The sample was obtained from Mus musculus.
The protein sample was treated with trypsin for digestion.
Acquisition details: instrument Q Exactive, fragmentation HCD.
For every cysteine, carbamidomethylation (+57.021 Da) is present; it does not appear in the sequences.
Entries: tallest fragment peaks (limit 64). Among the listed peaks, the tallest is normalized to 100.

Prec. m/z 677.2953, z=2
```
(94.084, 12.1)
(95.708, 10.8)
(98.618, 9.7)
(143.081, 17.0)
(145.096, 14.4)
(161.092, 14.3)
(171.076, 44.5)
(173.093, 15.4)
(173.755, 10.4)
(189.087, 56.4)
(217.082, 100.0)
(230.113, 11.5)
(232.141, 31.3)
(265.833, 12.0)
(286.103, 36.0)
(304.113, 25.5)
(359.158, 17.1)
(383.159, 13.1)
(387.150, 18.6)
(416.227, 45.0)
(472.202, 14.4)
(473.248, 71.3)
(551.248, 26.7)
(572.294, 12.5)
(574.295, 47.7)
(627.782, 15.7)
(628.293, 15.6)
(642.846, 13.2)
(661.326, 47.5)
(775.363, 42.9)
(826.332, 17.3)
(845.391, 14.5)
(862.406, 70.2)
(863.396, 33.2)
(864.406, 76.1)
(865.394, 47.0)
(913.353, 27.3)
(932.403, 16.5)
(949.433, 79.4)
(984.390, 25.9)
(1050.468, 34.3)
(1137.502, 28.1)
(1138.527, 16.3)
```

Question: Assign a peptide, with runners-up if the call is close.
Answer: {"TDSTSSNSTGPSGR": 0.99}

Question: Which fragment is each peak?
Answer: b2 = 217.082, y10 = 949.433, y5 = 473.248, y9 = 862.406, a2 = 189.087, y6 = 574.295, y7 = 661.326, y4 = 416.227, y8 = 775.363, b3-H2O = 286.103, y11 = 1050.468, y2 = 232.141, y12 = 1137.502, b3 = 304.113, b4-H2O = 387.150, y10-NH3 = 932.403

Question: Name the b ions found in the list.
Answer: b2 and b3.

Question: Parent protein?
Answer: G protein-regulated inducer of neurite outgrowth 1 (Gprin1, Q3UNH4), residues 343 to 356.

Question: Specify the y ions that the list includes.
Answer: y2, y4, y5, y6, y7, y8, y9, y10, y11 and y12.